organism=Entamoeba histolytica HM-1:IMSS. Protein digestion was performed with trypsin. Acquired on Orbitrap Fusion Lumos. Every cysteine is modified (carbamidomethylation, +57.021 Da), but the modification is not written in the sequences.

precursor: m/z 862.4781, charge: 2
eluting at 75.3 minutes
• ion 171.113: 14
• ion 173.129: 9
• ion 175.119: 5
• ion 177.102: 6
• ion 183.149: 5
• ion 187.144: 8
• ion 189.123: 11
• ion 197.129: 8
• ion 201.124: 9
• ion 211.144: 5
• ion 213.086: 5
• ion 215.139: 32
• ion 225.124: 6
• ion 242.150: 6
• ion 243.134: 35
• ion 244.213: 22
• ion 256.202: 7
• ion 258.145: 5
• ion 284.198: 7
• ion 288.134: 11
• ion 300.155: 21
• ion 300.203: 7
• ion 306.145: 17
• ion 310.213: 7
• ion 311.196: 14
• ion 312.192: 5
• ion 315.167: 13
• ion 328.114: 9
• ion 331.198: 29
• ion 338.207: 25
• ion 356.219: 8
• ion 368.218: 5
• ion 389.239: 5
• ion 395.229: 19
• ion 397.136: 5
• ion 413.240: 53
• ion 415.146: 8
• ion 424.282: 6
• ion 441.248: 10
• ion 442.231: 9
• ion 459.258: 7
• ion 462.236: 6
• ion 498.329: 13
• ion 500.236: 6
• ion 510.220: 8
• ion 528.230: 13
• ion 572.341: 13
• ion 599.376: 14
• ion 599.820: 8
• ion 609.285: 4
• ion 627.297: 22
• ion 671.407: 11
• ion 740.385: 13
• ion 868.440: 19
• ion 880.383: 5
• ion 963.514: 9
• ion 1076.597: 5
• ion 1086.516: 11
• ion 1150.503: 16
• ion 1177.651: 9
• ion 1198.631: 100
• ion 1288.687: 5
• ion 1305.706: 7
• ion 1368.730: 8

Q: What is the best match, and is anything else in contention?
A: ELLGIPDDSIVLQPSK (prob. 0.99)

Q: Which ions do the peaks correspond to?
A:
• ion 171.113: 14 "internal-LG"
• ion 173.129: 9 "internal-SI-CO"
• ion 175.119: 5 "?"
• ion 177.102: 6 "?"
• ion 183.149: 5 "internal-IP-CO"
• ion 187.144: 8 "?"
• ion 189.123: 11 "?"
• ion 197.129: 8 "?"
• ion 201.124: 9 "internal-SI"
• ion 211.144: 5 "internal-IP"
• ion 213.086: 5 "internal-PD"
• ion 215.139: 32 "a2+"
• ion 225.124: 6 "b2-H2O+"
• ion 242.150: 6 "internal-LQ"
• ion 243.134: 35 "b2+"
• ion 244.213: 22 "?"
• ion 256.202: 7 "?"
• ion 258.145: 5 "?"
• ion 284.198: 7 "internal-LLG"
• ion 288.134: 11 "?"
• ion 300.155: 21 "?"
• ion 300.203: 7 "?"
• ion 306.145: 17 "?"
• ion 310.213: 7 "?"
• ion 311.196: 14 "?"
• ion 312.192: 5 "?"
• ion 315.167: 13 "?"
• ion 328.114: 9 "internal-PDD"
• ion 331.198: 29 "y3+"
• ion 338.207: 25 "b3-H2O+"
• ion 356.219: 8 "b3+"
• ion 368.218: 5 "?"
• ion 389.239: 5 "?"
• ion 395.229: 19 "b4-H2O+"
• ion 397.136: 5 "?"
• ion 413.240: 53 "b4+"
• ion 415.146: 8 "internal-PDDS"
• ion 424.282: 6 "?"
• ion 441.248: 10 "y4-H2O+"
• ion 442.231: 9 "y4-NH3+"
• ion 459.258: 7 "y4+"
• ion 462.236: 6 "?"
• ion 498.329: 13 "?"
• ion 500.236: 6 "?"
• ion 510.220: 8 "?"
• ion 528.230: 13 "internal-PDDSI"
• ion 572.341: 13 "y5+"
• ion 599.376: 14 "?"
• ion 599.820: 8 "y11++"
• ion 609.285: 4 "?"
• ion 627.297: 22 "internal-PDDSIV"
• ion 671.407: 11 "y6+"
• ion 740.385: 13 "?"
• ion 868.440: 19 "?"
• ion 880.383: 5 "?"
• ion 963.514: 9 "?"
• ion 1076.597: 5 "?"
• ion 1086.516: 11 "?"
• ion 1150.503: 16 "?"
• ion 1177.651: 9 "?"
• ion 1198.631: 100 "y11+"
• ion 1288.687: 5 "?"
• ion 1305.706: 7 "?"
• ion 1368.730: 8 "y13+"

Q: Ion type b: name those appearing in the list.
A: b2, b3 and b4.